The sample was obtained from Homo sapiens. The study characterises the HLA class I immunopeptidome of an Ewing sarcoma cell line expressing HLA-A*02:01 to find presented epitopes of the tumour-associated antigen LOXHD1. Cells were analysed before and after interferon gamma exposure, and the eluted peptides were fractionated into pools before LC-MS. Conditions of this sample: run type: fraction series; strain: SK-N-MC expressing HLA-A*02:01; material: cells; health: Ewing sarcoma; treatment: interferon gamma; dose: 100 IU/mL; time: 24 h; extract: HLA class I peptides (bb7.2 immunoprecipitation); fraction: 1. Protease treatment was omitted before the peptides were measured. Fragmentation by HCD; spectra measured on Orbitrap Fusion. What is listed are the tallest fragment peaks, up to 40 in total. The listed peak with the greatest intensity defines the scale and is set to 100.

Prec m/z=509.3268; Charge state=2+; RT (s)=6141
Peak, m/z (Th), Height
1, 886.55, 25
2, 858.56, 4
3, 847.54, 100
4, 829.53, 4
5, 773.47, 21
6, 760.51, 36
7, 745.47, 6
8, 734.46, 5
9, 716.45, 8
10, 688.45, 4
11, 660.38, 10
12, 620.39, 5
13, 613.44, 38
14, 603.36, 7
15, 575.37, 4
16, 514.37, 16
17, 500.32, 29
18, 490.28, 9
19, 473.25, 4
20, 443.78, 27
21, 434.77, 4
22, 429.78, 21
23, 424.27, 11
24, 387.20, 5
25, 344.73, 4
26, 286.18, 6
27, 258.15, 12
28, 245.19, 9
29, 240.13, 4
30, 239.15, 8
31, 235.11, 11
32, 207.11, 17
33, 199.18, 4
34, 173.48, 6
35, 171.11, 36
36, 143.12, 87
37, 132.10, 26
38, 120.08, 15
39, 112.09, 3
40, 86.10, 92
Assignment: GLSFVRLLL
How sure: 99%
Chemical formula: C49H84N12O11; Theoretical neutral mass: 1016.6383 Da; Taxon: Homo sapiens; Residues the ladder does not order: G1-L2
Fragment matches: 132.10: y1 | 245.19: y2 | 514.37: y4 | 613.44: y5 | 760.51: y6 | 847.54: y7 | 424.27: y7^2 | 171.11: b2 | 258.15: b3 | 660.38: b6 | 773.47: b7 | 886.55: b8 | 443.78: b8^2 | 829.53: y7-H2O | 240.13: b3-H2O | 387.20: b4-H2O | 434.77: b8-H2O^2 | 143.12: a2 | 745.47: a7 | 858.56: a8 | 500.32: parent-H2O^2 | 207.11: internal SF-CO | 235.11: internal SF | 490.28: internal SFVR | 86.10: immonium L/I | 112.09: immonium R-NH3 | 120.08: immonium F